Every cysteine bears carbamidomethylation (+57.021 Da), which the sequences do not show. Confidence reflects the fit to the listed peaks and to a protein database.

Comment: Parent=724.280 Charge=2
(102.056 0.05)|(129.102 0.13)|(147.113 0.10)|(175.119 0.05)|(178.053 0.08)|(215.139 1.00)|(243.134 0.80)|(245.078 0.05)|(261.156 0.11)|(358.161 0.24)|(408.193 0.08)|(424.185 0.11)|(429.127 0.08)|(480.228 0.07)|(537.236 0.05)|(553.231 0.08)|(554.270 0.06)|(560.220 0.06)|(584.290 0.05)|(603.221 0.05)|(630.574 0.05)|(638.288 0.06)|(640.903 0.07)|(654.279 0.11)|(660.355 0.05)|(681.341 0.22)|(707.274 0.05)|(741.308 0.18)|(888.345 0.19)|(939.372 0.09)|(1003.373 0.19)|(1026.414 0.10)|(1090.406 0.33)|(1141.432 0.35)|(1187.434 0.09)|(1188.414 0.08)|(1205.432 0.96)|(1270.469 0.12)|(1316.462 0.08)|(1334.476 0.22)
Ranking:
1. IEDSDM(+15.99)STEM(+31.99)NK	90%
Modified residues: oxidation on M6 and dioxidation on M10
Molecular formula: C54H90N14O28S2
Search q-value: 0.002
Protein: RNA polymerase-associated protein CTR9 (CTR9, P89105)
Residues: 589-600
Residues whose order the peaks leave open: none
Fragment ions:
mz,ion
147.113,y1
261.156,y2
424.185,y3
553.231,y4
654.279,y5
741.308,y6
888.345,y7
1003.373,y8
1090.406,y9
1205.432,y10
603.221,y10^2+
1334.476,y11
243.134,b2
358.161,b3
560.220,b5
129.102,y1-H2O
939.372,y8-CH4SO
1141.432,y10-CH4SO
1188.414,y10-NH3
1270.469,y11-CH4SO
1316.462,y11-H2O
215.139,a2
245.078,internal-ED
102.056,immonium E

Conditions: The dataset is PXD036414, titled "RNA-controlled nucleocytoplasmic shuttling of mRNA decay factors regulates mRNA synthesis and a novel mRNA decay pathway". The sample material stems from Saccharomyces cerevisiae. The study asks how nucleocytoplasmic shuttling of the yeast mRNA decay factor Xrn1, imported by the karyopherin Kap120 through two nuclear localization sequences, controls mRNA synthesis and decay. Proteomics runs profile the interactome of FLAG-tagged Xrn1 purified from yeast. The sample: treatment: anti-FLAG pull-down (bait Xrn1-FLAG); extract: SDS-PAGE in-gel tryptic digest. Protease used: trypsin. The instrument in this experiment was Q Exactive; ions were fragmented by HCD.